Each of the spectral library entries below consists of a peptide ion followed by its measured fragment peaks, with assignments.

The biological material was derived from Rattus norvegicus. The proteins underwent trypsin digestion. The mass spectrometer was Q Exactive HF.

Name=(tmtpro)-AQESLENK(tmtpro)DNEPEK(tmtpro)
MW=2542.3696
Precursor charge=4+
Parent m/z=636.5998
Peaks
110.071 9.4
139.050 5.0
156.077 3.4
157.133 5.3
175.119 5.5
184.072 9.1
199.108 4.1
230.059 23.8
230.170 10.1
233.180 3.7
258.054 10.5
275.081 19.3
305.214 12.7 (cleaved tag)
323.225 10.2
376.251 13.8 (b1)
388.288 12.7
451.320 62.0 (y1)
504.310 14.7 (b2)
562.352 6.2 (y2-H2O)
564.404 25.7
580.362 18.9 (y2)
633.353 21.2 (b3)
662.379 6.6 (int(NK(tmtpro)D))
677.415 81.4 (y3)
702.374 29.0 (b4-H2O)
720.385 34.0 (b4)
748.525 4.4
788.449 3.4 (y4-H2O)
791.427 7.6 (int(ENK(tmtpro)D))
815.456 3.9 (b5-H2O)
833.469 10.0 (b5)
857.411 3.9
885.405 19.4
905.462 7.9
962.511 8.1 (b6)
970.496 4.8
998.490 5.2
1034.514 4.2
1069.526 8.9
1088.444 4.6
1132.485 5.1
1142.455 9.9
1159.479 14.3
1191.738 4.6
1208.785 7.0
1306.701 4.1
1393.798 12.2
1464.834 23.0
1472.789 12.7
1477.805 25.4
1508.857 8.2 (b8)
1535.871 19.8
1564.848 3.4 (y8-NH3)
1615.910 5.5
1623.883 9.2 (b9)
1633.926 100.0
1692.894 4.1 (y9-H2O)
1737.922 5.9 (b10)
1750.954 3.8
1757.931 3.8
1838.975 5.9 (a11)
1866.968 15.9 (b11)
1907.659 4.6
1908.075 4.4
Certainty: 99%

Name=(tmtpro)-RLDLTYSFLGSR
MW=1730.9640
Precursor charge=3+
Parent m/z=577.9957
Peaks
110.071 6.9
115.086 3.3
120.081 12.5 (imm F)
136.076 26.4 (imm Y)
155.081 6.8
158.092 5.9 (y1-NH3)
175.119 12.2 (y1)
183.149 7.5
211.144 3.4
231.161 3.2 (b1²⁺)
245.124 3.0 (y2-NH3)
302.146 4.4 (y3-NH3)
305.214 3.9 (cleaved tag)
319.172 4.4 (y3)
432.256 4.8 (y4)
436.255 9.0
451.320 31.4
529.289 3.1
534.310 5.8
564.313 24.4
564.403 25.7
604.361 4.4
617.441 4.3
666.357 19.3 (y6)
672.400 11.5 (b3-NH3)
677.488 7.9
689.426 34.6 (b3)
699.382 4.1
727.376 21.3
741.420 7.0
774.540 9.8
785.483 3.1 (b4-NH3)
798.413 12.0
829.419 16.5 (y7)
855.465 6.9
882.454 3.4
900.462 3.5
930.467 14.9 (y8)
938.472 5.6
956.482 4.7
957.484 8.8
1038.625 3.2
1043.551 31.7 (y9)
1125.653 3.2 (a7)
1135.642 6.0 (b7-H2O)
1144.599 3.3
1153.652 15.3 (b7)
1158.578 8.7 (y10)
1271.662 8.0 (y11)
1272.727 5.6 (a8)
1282.712 4.0 (b8-H2O)
1300.721 10.9 (b8)
1413.807 4.5 (b9)
1470.826 5.0 (b10)
1531.821 4.6
1541.826 3.8
1553.808 6.8
1557.824 22.0
1570.832 46.7
1575.848 100.0
1599.827 7.9
1603.843 17.9
1713.958 4.2
1731.969 83.1 (precursor)
Certainty: 99%

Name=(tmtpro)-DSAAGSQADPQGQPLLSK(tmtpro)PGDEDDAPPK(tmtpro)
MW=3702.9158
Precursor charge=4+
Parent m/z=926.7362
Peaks
115.086 5.4
138.055 4.0
183.149 4.0 (int(PL-CO))
198.123 3.4 (int(PQ-CO))
204.086 3.5
211.144 4.4 (int(PL))
226.118 21.2 (int(PQ))
230.170 4.1
283.140 8.7 (int(PQG))
300.166 12.3
305.214 6.7 (cleaved tag)
323.216 14.3 (y3²⁺)
388.288 5.9
394.172 4.6
411.198 21.7 (int(PQGQ))
420.241 5.9 (b1)
451.319 12.9 (y1)
520.341 5.0 (int(SK(tmtpro)))
526.225 3.1
548.372 22.8 (y2)
564.404 3.2
578.310 15.9 (b3)
644.422 3.4
645.425 54.4 (y3)
649.347 22.9 (b4)
706.369 16.2 (b5)
711.471 4.9
716.462 21.6 (y4)
765.403 6.0 (a6)
775.389 4.1 (b6-H2O)
793.400 11.4 (b6)
825.551 8.5
831.490 5.7 (y5)
843.562 19.8 (int(PLLSK(tmtpro)))
903.449 3.6 (b7-H2O)
921.459 14.8 (b7)
936.583 9.0
992.496 20.8 (b8)
1075.559 5.4 (y7)
1089.512 7.4 (b9-H2O)
1107.523 100.0 (b9)
1112.662 3.8
1219.569 3.1
1253.754 3.8
1314.620 3.8 (b11-H2O)
1332.642 5.8 (b11)
1344.660 36.0 (y10)
1356.731 3.1 (y20²⁺)
1389.657 7.1 (b12)
1471.758 10.0
1517.714 8.7 (b13)
1542.797 13.4
1653.739 4.1
1776.960 9.6 (y11)
1863.993 22.1 (y12)
1976.075 13.6
2031.089 5.5
2090.167 3.6 (y14)
2168.205 6.2
2186.212 77.8
2297.254 5.2 (y16-H2O)
2371.292 6.7
2579.378 4.2 (y19-H2O)
2596.405 12.1
Certainty: 99%

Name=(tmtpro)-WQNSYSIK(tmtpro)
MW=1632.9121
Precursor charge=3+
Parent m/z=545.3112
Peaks
110.071 7.9
119.049 3.9
120.081 2.5
136.076 74.8 (imm Y)
157.061 3.1
159.092 3.9 (imm W)
173.128 15.1 (int(SI-CO))
174.087 2.3 (int(NS-CO))
184.072 5.6 (int(NS-H2O))
188.071 2.2
201.123 2.3 (int(SI))
202.082 3.7 (int(NS))
223.108 8.9 (int(SY-CO))
226.082 8.2
230.170 7.8
232.153 7.3
233.092 1.8 (int(SY-H2O))
233.180 4.3
246.150 4.7
248.107 1.9
251.103 4.0 (int(SY))
268.093 1.8
295.104 2.6
305.214 14.7 (cleaved tag)
320.124 4.2
322.241 4.8
323.225 3.7
367.201 3.3
388.288 3.6
393.199 4.2
401.712 9.4
450.317 4.9
451.320 100.0 (y1)
461.300 2.2
463.299 11.7 (a1)
490.293 6.7
491.294 47.2 (b1)
508.320 12.8
564.404 32.4 (y2)
574.331 5.5
587.311 2.2
591.357 12.0 (a2)
609.336 1.9
618.349 1.9
619.352 57.6 (b2)
633.427 2.8 (y3-H2O)
636.379 2.9
650.435 2.0
651.436 56.7 (y3)
705.401 4.7 (a3)
716.368 4.7 (b3-NH3)
733.395 30.1 (b3)
758.379 2.8
792.432 9.7 (a4)
802.416 27.0 (b4-H2O)
803.404 2.0 (b4-NH3)
814.499 11.4 (y4)
820.427 35.7 (b4)
938.469 5.3
955.497 2.5 (a5)
983.490 3.0 (b5)
1035.484 2.0
1052.509 10.4 (b6-H2O)
1070.521 2.0 (b6)
Certainty: 99%

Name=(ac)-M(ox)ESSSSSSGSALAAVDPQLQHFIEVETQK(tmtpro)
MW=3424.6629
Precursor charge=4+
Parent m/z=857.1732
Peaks
110.071 5.9 (imm H)
120.081 11.7 (imm F)
136.076 4.8
162.058 5.4 (a1)
175.119 3.9
190.053 74.1 (b1)
226.119 6.7 (int(PQ))
230.170 6.3
255.098 7.5 (b2-CH4SO)
286.103 6.0
305.215 7.1 (cleaved tag)
319.096 15.8 (b2)
388.117 5.0 (b3-H2O)
388.289 5.8
406.128 13.8 (b3)
451.320 49.2 (y1)
475.150 10.3 (b4-H2O)
562.181 5.7 (b5-H2O)
562.352 8.5 (y2-NH3)
579.380 21.2 (y2)
604.321 6.4 (int(PQLQH))
632.394 5.8
680.427 31.1 (y3)
731.462 5.5
751.388 12.0 (int(PQLQHF))
791.459 5.0 (y4-H2O)
802.500 6.2
809.469 21.9 (y4)
840.500 6.3
864.474 11.0
908.540 14.3 (y5)
979.501 5.3
993.516 17.1
1019.565 5.0 (y6-H2O)
1020.357 6.9
1037.584 18.2 (y6)
1038.370 5.1 (b11-H2O)
1092.586 5.0
1108.544 9.7
1150.669 16.0 (y7)
1207.610 6.9
1221.633 10.3
1278.649 4.3
1297.734 17.3 (y8)
1335.851 12.9
1416.778 4.6 (y9-H2O)
1434.796 20.3 (y9)
1544.832 8.4 (y10-H2O)
1562.852 7.5 (y10)
1675.936 6.1 (y11)
1785.962 4.0
1866.012 4.0
1883.032 19.8 (y13-H2O)
1901.045 100.0 (y13)
1998.055 7.0 (y14-H2O)
2016.072 23.2 (y14)
2115.142 14.7 (y15)
2129.037 8.2
2137.254 7.4
2168.151 5.7 (y16-H2O)
2186.179 28.1 (y16)
2239.201 5.4 (y17-H2O)
2257.216 27.7 (y17)
2370.300 12.6 (y18)
Certainty: 99%